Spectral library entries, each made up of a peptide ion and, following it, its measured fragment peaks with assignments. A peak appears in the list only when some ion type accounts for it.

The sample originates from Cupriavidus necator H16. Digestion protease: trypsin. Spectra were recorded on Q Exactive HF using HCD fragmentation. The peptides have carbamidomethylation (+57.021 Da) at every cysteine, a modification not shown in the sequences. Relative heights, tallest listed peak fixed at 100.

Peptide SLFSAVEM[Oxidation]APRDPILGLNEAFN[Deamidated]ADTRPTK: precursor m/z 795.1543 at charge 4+
219.1131/22% "int(AF)"
235.1079/20% "int(FS)"
244.0932/19% "int(NE)"
315.1299/15% "int(NEA)"
348.1924/22% "b3"
394.7171/25% "y7++"
452.2300/18% "y8++"
466.2447/24% "int(PRDP)"
525.7652/20% "y9++"
602.3622/62% "y5"
717.3889/21% "y6"
767.8800/22% "y14++"
788.4259/50% "y7"
858.4274/19% "y23+++"
891.4507/24% "y24+++"
903.4536/100% "y8"
915.1309/30% "y25+++"
929.4850/21% "y17++"
944.1405/52% "y26+++"
993.1637/37% "y27+++"
1050.5221/94% "y9"
1113.5811/15% "y20++"
1121.5614/43% "y10"
1250.6022/20% "y11"
1364.6478/30% "y12"
1534.7506/18% "y14"
Confidence in the match: 0.99

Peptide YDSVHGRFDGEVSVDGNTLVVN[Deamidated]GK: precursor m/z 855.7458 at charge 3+
204.1345/51% "y2"
279.0972/20% "b2"
319.1610/100% "y3"
348.1187/16% "b3-H2O"
366.1298/23% "b3"
418.2293/68% "y4"
517.2981/28% "y5"
539.2421/19% "b9++"
602.2569/20% "b5"
630.3825/16% "y6"
632.2730/88% "b11++"
681.8076/56% "b12++"
716.3178/62% "b13-H2O++"
725.3231/59% "b13++"
731.4294/16% "y7"
765.8525/19% "b14-H2O++"
766.3546/22% "b14-H2O++ isotope"
774.8568/15% "b14++"
832.3707/33% "b15++"
849.7432/14% "precursor-H2O+++"
902.4935/43% "y9"
917.9005/14% "b17++"
959.4230/21% "b18-H2O++"
968.4286/24% "b18++"
982.4897/20% "y19++"
1015.9647/14% "b19-H2O++"
1017.5222/82% "y10"
1024.9689/19% "b19++"
1051.0201/26% "y20++"
1074.5031/17% "b20++"
1077.4761/13% "b9"
1116.5925/21% "y11"
1203.6212/49% "y12"
1263.5386/41% "b11"
1362.6062/22% "b12"
Confidence in the match: 0.99